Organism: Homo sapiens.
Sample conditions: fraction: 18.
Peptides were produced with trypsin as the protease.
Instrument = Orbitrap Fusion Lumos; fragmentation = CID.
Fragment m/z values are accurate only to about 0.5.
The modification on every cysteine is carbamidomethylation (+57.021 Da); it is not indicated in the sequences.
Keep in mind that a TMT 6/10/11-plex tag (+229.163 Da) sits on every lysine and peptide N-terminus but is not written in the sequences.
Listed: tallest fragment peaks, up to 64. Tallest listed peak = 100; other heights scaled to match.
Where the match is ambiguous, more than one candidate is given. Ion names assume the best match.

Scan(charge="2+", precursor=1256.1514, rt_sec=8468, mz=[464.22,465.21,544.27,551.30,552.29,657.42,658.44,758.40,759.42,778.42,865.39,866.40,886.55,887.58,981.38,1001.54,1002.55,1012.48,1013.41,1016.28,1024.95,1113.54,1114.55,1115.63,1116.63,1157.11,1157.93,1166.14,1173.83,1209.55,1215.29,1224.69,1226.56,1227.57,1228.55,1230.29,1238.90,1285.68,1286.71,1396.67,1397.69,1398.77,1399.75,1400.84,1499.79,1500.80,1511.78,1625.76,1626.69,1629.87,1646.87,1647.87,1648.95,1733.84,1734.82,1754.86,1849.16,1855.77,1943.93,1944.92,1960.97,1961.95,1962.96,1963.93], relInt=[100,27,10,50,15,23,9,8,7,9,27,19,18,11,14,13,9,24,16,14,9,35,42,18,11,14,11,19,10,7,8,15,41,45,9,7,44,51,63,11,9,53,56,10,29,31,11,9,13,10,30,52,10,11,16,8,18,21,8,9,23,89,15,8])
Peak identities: y4 at 464.22, y4 isotope at 465.21, b3 at 544.27, y5 at 551.30, y5 isotope at 552.29, b4 at 657.42, b4 isotope at 658.44, b5 at 758.40, y7 at 778.42, y8 at 865.39, b6 at 886.55, b6 isotope at 887.58, b7 at 1001.54, b7 isotope at 1002.55, y9 at 1012.48, y9 isotope at 1013.41, y10 at 1113.54, b8 at 1115.63, b8 isotope at 1116.63, y11-NH3 at 1209.55, y11 at 1226.56, b10 at 1285.68, y13 at 1396.67, y13 isotope at 1397.69, b11 at 1398.77, b11 isotope at 1399.75, b12 at 1499.79, b12 isotope at 1500.80, y15 at 1625.76, b13-NH3 at 1629.87, b13 at 1646.87, b14 at 1733.84, b16-NH3 at 1943.93, b16-NH3 isotope at 1944.92, b16 at 1960.97
Ranking:
- SNLLTQDNGILTFSNLSPGQY | 99%
Mods: only the fixed ones
Elemental formula: C108[13C]4H176N27[15N]O37
Theoretical neutral mass: 2510.2856 Da
Bonds covered: 13 of 20
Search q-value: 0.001
Neutral mass: 2510.288 Da
Termini: one end was not made by the enzyme
Residues whose order the peaks leave open: S1-L3, G9-I10, N15-L16, P18-Y21